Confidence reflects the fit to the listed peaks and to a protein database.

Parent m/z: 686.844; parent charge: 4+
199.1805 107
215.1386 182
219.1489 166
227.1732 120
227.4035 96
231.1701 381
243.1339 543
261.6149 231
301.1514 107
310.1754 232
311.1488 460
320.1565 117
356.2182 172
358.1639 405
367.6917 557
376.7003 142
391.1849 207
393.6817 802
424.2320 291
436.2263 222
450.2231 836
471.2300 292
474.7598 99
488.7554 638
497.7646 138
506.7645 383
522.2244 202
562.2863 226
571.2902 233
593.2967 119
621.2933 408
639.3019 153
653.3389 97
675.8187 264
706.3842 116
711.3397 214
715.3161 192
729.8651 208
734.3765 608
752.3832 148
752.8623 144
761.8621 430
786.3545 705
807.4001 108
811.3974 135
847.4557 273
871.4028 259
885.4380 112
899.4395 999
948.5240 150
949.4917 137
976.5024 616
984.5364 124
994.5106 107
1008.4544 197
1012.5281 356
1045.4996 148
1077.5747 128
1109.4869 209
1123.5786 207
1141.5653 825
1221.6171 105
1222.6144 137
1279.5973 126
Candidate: no peptide assigned
Neutral mass: 2743.347 Da

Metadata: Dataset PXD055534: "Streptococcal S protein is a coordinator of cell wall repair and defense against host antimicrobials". Derived from Streptococcus pneumoniae D39. Peptides were generated by digestion with trypsin. The instrument in this experiment was Orbitrap Exploris 480.